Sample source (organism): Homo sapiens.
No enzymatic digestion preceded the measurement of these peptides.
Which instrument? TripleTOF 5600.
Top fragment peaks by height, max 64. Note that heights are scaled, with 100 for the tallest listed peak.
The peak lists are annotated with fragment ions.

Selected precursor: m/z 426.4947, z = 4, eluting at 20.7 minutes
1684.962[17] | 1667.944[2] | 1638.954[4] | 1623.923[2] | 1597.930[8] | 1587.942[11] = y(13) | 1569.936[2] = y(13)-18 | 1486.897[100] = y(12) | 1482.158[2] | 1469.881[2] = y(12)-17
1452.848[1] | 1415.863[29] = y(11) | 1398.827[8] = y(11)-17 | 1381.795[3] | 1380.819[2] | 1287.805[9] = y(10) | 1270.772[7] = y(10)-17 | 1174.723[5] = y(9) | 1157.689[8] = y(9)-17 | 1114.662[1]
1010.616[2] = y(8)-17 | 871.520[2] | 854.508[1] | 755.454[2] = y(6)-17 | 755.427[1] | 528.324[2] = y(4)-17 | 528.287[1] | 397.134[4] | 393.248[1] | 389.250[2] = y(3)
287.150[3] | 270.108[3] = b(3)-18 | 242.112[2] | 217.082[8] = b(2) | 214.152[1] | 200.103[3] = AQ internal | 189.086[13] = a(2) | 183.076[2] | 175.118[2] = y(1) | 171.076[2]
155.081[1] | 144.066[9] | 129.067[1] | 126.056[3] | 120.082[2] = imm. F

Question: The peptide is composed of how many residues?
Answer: It has 14 residues.

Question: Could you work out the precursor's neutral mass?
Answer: Evaluating 4 × (m/z − 1.00728) gives 1701.950 Da.

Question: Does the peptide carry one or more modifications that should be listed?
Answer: None to report.

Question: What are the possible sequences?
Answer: {"DTAQIFRVNLRTLR": "very strong"}

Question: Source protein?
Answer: HLA class I histocompatibility antigen, alpha chain E (HLA-E, P13747), residues 90 to 103.

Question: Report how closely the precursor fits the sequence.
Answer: The m/z calculates to 426.4982, so the error is -8.3 ppm.

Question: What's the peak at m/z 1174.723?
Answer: The signal at m/z 1174.723 corresponds to y(9), namely the last 9 residues (FRVNLRTLR), charge 1+.

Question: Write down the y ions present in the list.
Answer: y1, y3, y9, y10, y11, y12 and y13.